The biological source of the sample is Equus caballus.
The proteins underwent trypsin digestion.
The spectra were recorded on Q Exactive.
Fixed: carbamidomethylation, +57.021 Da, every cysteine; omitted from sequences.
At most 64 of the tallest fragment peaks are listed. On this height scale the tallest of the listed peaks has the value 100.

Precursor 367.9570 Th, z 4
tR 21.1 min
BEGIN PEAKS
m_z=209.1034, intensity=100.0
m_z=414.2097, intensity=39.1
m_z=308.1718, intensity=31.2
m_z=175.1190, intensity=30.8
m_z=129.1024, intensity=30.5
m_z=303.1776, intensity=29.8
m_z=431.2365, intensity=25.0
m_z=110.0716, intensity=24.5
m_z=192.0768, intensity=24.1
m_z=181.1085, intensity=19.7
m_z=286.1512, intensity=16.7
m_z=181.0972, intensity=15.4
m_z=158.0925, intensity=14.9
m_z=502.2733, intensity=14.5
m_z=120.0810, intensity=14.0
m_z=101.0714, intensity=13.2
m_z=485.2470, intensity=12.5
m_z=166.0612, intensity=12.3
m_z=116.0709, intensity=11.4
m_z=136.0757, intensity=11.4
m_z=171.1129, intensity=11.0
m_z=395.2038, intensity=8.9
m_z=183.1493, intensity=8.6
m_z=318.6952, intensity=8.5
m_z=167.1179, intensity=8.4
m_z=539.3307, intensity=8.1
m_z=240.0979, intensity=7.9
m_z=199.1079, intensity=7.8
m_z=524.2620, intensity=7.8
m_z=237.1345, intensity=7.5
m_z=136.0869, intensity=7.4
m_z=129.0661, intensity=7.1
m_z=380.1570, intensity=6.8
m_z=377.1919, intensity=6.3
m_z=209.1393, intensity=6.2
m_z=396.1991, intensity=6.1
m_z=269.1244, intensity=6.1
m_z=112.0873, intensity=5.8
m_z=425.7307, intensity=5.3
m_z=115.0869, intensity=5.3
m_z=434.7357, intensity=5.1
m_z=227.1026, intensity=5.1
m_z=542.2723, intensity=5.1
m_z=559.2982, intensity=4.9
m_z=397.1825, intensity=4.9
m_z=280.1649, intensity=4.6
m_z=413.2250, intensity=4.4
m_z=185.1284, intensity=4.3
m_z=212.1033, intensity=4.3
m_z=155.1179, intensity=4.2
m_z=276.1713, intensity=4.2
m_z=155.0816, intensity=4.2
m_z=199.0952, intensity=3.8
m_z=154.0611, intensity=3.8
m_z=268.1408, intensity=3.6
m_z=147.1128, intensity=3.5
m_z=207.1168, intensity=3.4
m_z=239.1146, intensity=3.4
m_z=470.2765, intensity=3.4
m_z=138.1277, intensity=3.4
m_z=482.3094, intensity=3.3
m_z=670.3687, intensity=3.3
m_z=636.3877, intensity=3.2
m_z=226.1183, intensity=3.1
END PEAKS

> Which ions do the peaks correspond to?
mz,ion
175.1190,y1
303.1776,y2
431.2365,y3
502.2733,y4
209.1034,b2
308.1718,b3
395.2038,b4
542.2723,b5
670.3687,b6
434.7357,b8^2+
158.0925,y1-NH3
286.1512,y2-NH3
413.2250,y3-H2O
414.2097,y3-NH3
485.2470,y4-NH3
377.1919,b4-H2O
524.2620,b5-H2O
425.7307,b8-H2O^2+
181.1085,a2
171.1129,int(VA)
181.0972,int(PT-H2O)
199.1079,int(PT)
209.1393,int(HV-CO)
237.1345,int(HV)
276.1713,int(FK)
101.0714,Q immonium
110.0716,H immonium
112.0873,R-NH3 immonium
120.0810,F immonium

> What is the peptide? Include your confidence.
AHVSFKPTVAQQR
Reliability: firm

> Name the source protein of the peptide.
Inter-alpha-trypsin inhibitor heavy chain 2 (ITIH2, F7DAF6), residues 247 to 259.

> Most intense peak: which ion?
The peak at m/z 209.1034 is b2: the first 2 residues (AH), charge 1+.